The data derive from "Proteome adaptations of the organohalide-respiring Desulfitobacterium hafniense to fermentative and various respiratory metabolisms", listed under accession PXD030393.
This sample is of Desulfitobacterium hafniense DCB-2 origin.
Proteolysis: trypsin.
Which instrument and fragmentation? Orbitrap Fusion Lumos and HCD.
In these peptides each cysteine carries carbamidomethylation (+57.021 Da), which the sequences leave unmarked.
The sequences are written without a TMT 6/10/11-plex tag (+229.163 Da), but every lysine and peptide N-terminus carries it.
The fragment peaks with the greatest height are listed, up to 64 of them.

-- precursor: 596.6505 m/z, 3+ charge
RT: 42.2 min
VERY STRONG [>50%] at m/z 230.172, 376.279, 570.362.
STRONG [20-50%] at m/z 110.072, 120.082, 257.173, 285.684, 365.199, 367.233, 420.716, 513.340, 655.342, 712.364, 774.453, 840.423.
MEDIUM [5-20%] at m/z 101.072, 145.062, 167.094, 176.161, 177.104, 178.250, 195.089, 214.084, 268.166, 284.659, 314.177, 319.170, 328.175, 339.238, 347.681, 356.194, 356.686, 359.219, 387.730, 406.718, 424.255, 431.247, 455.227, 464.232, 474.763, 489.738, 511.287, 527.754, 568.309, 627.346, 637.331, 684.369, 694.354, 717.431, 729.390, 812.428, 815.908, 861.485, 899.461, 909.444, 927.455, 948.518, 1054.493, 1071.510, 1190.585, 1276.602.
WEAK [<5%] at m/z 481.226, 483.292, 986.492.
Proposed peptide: HGSGSGQSSGFGHK
Estimated confidence: confident, 99%
Modified residues: only the fixed ones | Chemical formula: C70[13C]8H120N22[15N]2O24 | Explained intensity: 86% | Cleavages seen: 13 of 13 | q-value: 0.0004 | Source protein: Hornerin (HRNR, Q86YZ3) | Protein positions: 922-935 | Neutral mass: 1786.930 Da
Fragment ions: 376.279 = y1, 230.172 = whole tag, 570.362 = y3, 257.173 = y2^2+, 513.340 = y2, 712.364 = b6, 285.684 = y3^2+, 774.453 = y5, 120.082 = immonium F, 840.423 = b7, 367.233 = b1, 110.072 = immonium H, 420.716 = b7^2+, 655.342 = b5, 861.485 = y6, 568.309 = b4, 717.431 = y4, 511.287 = b3, 948.518 = y7, 1071.510 = b10, 319.170 = b5-18^2+, 359.219 = y4^2+, 347.681 = b6-18^2+, 195.089 = int GH, 455.227 = b8-18^2+, 812.428 = a7, 328.175 = b5^2+, 339.238 = a1, 167.094 = int GH-28, 627.346 = a5, 284.659 = b4^2+, 387.730 = y5^2+, 424.255 = b2, 637.331 = b5-18, 101.072 = immonium Q, 431.247 = y6^2+, 356.686 = b6^2+, 909.444 = b8-18, 927.455 = b8, 474.763 = y7^2+, 694.354 = b6-18, 464.232 = b8^2+, 684.369 = a6, 1054.493 = b10-17, 899.461 = a8, 145.062 = int GS, 483.292 = a3